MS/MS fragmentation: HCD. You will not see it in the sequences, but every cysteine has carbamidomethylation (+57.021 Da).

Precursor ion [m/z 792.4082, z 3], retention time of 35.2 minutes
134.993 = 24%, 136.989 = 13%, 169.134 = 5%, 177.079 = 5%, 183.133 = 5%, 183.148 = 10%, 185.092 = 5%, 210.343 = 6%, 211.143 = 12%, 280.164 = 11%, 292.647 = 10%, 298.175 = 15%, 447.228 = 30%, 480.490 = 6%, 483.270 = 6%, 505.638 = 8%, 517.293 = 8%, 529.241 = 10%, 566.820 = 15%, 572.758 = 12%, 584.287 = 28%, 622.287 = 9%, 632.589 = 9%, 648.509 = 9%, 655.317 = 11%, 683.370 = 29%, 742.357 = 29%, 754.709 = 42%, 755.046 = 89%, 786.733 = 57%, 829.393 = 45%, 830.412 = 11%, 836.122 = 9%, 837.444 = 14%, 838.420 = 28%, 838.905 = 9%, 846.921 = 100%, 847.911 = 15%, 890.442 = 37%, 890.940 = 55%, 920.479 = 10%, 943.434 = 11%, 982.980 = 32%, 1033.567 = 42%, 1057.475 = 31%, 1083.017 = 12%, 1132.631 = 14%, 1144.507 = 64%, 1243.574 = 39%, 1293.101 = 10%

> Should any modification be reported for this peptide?
No, nothing to report.

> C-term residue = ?
Arginine, i.e. R.

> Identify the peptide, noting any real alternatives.
1. IPSLGQSPGPVVVSNNSSAHGSQR (prob. 98%)

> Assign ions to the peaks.
a2 183.148 | int. PS 185.092 | b2 211.143 | b3-H2O 280.164 | y5²⁺ 292.647 | b3 298.175 | y4 447.228 | y10²⁺ 529.241 | y11²⁺ 572.758 | y5 584.287 | y12²⁺ 622.287 | b7 683.370 | y7 742.357 | y23³⁺ 754.709 | y23³⁺+i 755.046 | precursor-NH3³⁺ 786.733 | y8 829.393 | b9 837.444 | y17²⁺ 846.921 | y18²⁺ 890.442 | y18²⁺+i 890.940 | y9 943.434 | y20²⁺ 982.980 | b11 1033.567 | y10 1057.475 | b12 1132.631 | y11 1144.507 | y12 1243.574